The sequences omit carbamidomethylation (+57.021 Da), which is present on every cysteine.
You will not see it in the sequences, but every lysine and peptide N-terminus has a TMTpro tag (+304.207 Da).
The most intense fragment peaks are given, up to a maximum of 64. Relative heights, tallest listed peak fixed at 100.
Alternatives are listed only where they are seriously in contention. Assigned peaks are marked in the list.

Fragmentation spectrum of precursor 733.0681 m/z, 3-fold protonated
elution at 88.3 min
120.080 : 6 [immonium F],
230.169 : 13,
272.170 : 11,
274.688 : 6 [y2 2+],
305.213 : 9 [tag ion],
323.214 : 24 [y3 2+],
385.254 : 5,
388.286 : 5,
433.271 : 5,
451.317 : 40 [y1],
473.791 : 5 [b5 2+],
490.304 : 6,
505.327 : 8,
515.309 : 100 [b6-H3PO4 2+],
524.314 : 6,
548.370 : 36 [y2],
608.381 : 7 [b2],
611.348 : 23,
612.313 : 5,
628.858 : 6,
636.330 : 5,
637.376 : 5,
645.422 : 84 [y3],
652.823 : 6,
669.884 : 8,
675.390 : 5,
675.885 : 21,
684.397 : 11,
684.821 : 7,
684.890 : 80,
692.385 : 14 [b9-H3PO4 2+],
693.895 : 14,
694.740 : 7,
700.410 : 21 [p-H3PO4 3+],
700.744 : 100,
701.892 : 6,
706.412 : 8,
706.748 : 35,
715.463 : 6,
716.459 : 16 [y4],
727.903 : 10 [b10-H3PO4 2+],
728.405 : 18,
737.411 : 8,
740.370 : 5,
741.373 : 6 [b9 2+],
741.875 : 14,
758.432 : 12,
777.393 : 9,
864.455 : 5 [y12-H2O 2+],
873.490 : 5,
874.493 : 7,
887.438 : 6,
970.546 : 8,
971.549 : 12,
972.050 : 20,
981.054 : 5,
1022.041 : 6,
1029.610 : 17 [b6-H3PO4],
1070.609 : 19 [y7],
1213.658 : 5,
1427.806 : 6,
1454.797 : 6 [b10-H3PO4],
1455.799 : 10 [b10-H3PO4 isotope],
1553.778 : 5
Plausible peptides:
1) FRPLQT[Phospho]PEQAPPK - 99%
Modifications: phosphorylation on T6
Chemical formula: C85[13C]14H160N21[15N]4O28P
Cleavages seen: 7 of 12
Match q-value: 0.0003
Residues the ladder does not order: F1-R2, P3-Q5, P7-Q9

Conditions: Phosphoproteomics runs (pSer/pThr/pTyr) of TMT-labelled multiplexed samples, acquired in several TMT batches, each fractionated before LC-MS. Sample conditions: fraction: 6. Protein digestion was performed with trypsin. Fragmentation: HCD.